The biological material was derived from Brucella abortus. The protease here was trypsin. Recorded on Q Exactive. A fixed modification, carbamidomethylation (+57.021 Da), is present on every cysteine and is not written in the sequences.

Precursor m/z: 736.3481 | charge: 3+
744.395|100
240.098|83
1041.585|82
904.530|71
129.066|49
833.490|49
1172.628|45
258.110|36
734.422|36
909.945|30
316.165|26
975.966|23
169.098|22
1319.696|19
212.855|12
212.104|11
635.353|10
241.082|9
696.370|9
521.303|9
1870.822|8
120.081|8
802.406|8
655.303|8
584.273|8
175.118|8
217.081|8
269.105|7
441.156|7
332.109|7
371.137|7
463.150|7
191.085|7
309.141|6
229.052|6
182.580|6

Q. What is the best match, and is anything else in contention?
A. EQMSEDPAFMHAVVFELAR (secure)

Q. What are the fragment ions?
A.
y13++	744.395
b2-H2O	240.098
y9	1041.585
y8	904.530
y7	833.490
y10	1172.628
b2	258.110
y6	734.422
y16++	909.945
int. PAF	316.165
int. PA	169.098
y11	1319.696
y5	635.353
b2-NH3	241.082
y9++	521.303
Imm-F	120.081
int. PAFMHA	655.303
y1	175.118
int. SE	217.081
int. MH	269.105
int. SED	332.109
b3-H2O	371.137
int. MSED	463.150

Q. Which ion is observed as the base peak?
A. m/z 744.395 corresponds to y13++, i.e. the last 13 residues (PAFMHAVVFELAR), charge 2+.

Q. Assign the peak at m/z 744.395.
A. Peak m/z 744.395 -> y13++: the last 13 residues (PAFMHAVVFELAR), charge 2+.

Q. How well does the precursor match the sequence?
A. Calculated m/z: 736.3468; error: +1.7 ppm.